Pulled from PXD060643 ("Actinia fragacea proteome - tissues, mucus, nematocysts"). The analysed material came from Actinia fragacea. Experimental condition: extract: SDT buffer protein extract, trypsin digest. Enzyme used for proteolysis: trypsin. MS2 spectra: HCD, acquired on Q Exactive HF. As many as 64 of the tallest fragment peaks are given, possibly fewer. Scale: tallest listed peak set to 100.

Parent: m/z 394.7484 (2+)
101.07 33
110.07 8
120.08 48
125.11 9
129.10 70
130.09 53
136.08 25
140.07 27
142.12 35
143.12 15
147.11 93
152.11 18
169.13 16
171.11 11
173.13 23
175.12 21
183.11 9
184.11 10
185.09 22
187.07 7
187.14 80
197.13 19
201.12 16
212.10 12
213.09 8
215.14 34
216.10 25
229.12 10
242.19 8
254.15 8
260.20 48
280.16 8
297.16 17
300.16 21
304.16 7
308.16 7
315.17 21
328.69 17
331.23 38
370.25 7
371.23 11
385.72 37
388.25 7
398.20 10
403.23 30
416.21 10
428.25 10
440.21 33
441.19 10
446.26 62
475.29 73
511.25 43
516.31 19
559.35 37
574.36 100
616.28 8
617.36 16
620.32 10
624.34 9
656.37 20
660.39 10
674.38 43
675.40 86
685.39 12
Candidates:
- LTVSQIK (prob. 0.99)
Elemental formula: C35H65N9O11 | Theoretical neutral mass: 787.4804 Da | Error: +2.4 ppm | Bonds covered: 6 of 6 | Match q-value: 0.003 | Source protein: serine--tRNA ligase (LOC116300296, A0A6P8IA72) | Measured neutral mass: 787.482 Da
Marked peaks:
101.07: immonium Q
129.10: y1-H2O
130.09: y1-NH3
147.11: y1
187.14: a2
197.13: b2-H2O
215.14: b2
242.19: y2-H2O
260.20: y2
297.16: internal VSQ-H2O
315.17: internal VSQ
370.25: y3-H2O
371.23: y3-NH3
388.25: y3
416.21: internal TVSQ
428.25: internal VSQI
475.29: y4
574.36: y5
675.40: y6